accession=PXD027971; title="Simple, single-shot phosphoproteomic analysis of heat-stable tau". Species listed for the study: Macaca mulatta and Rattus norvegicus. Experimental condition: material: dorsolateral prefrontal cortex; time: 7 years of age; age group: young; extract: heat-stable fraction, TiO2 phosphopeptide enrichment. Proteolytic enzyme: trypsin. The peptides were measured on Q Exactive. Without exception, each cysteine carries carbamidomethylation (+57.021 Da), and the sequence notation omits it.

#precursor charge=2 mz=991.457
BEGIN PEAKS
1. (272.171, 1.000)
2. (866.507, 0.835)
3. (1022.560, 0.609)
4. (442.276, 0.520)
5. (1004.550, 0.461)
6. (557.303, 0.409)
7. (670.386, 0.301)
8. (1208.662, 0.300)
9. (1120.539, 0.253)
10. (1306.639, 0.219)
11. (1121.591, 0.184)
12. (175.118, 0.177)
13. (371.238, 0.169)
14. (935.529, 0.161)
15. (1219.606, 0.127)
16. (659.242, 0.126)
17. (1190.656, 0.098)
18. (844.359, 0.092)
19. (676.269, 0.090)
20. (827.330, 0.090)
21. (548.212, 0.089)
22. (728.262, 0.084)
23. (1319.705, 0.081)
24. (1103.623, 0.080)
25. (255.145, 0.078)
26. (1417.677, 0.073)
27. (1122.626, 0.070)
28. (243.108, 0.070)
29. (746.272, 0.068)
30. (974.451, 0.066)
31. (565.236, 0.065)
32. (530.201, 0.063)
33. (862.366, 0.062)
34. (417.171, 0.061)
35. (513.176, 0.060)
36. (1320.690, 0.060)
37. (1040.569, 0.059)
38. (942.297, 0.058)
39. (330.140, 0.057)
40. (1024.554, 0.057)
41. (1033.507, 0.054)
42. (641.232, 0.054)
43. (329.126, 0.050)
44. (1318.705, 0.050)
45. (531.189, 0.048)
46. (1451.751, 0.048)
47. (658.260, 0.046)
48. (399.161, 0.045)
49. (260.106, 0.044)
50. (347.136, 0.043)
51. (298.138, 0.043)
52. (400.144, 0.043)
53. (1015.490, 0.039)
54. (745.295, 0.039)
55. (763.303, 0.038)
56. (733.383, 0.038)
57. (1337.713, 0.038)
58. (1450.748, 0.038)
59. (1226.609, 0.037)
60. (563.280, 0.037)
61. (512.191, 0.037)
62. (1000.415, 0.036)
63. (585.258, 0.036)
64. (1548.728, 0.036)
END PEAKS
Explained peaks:
- 175.118: y_1+
- 243.108: internal NQ
- 255.145: y_2-NH3+
- 260.106: b_3+
- 272.171: y_2+
- 329.126: b_4-H2O+
- 330.140: internal SNQ
- 347.136: b_4+
- 371.238: y_3+
- 417.171: internal SSNQ
- 442.276: y_4+
- 530.201: b_6-H2O+
- 531.189: b_6-NH3+
- 548.212: b_6+
- 557.303: y_5+
- 658.260: b_7-H2O+
- 659.242: b_7-NH3+
- 670.386: y_6+
- 676.269: b_7+
- 745.295: b_8-H2O+
- 746.272: b_8-NH3+
- 763.303: b_8+
- 844.359: b_9-H2O+
- 862.366: b_9+
- 866.507: y_8+
- 935.529: y_9-H3PO4+
- 1015.490: y_9-H2O+
- 1022.560: y_10-H3PO4+
- 1033.507: y_9+
- 1120.539: y_10+
- 1208.662: y_12-H3PO4+
- 1219.606: y_11+
- 1306.639: y_12+
- 1417.677: y_13-NH3+
- 1450.748: y_14-H3PO4+
- 1451.751: y_14-H3PO4+ iso1
- 1548.728: y_14+
Peptide call: AGMSSNQSVSS(ph)PVLDAVPR
Confidence: 99%
Runners-up: n/a
Formula: C78H133N24O32PS; Calculated monoisotopic mass: 1980.8976 Da; Cleavages seen: 15 of 18; Precursor neutral mass: 1980.899 Da; Stretches of unproven order: A1-M3, P12-V13